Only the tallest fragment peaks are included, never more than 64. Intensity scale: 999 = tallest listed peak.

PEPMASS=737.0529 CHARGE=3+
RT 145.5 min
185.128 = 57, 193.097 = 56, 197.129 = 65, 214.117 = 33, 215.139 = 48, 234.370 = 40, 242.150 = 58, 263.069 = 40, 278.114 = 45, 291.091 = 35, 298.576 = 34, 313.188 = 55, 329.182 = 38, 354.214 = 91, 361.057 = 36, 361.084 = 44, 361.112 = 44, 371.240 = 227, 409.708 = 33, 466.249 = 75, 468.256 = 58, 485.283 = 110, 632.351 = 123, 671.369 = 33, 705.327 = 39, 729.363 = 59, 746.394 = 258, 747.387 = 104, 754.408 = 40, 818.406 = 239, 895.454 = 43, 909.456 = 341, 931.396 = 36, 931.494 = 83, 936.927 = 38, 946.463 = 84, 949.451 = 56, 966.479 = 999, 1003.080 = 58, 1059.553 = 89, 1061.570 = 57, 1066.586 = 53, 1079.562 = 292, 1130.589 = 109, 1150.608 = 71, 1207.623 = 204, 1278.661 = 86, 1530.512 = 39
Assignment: VKM[Oxidation]DSGIALAGALGYNFNPVR
Conf.: confident, 99%
Not ruled out: none close
PTMs: oxidation on M3
Formula: C98H157N27O29S
Intensity explained: 82%
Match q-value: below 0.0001
Organism: Chlorobaculum tepidum
Peak assignments: y3 371.240; y4 485.283; y5 632.351; y6 746.394; y7 909.456; y8 966.479; y9 1079.562; y10 1150.608; y11 1207.623; y12 1278.661; b8 818.406; b8²⁺ 409.708; b9 931.494; b9²⁺ 466.249; b11 1059.553; b12 1130.589; y3-NH3 354.214; y4-NH3 468.256; y8-NH3 949.451; b7-H2O 729.363; b8-CH4SO 754.408; b12-CH4SO 1066.586; int. IA 185.128; int. PV 197.129; int. GIA 242.150; int. M[Oxidation]D 263.069; int. YN 278.114; int. ALAG 313.188; int. SGIA 329.182

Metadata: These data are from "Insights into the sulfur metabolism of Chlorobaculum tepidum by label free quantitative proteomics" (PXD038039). The biological source of the sample is Chlorobaculum tepidum TLS. Recorded for this sample: material: whole cell lysate; time: 40 hours post incubation. Proteins were proteolysed with trypsin. Fragmented by HCD.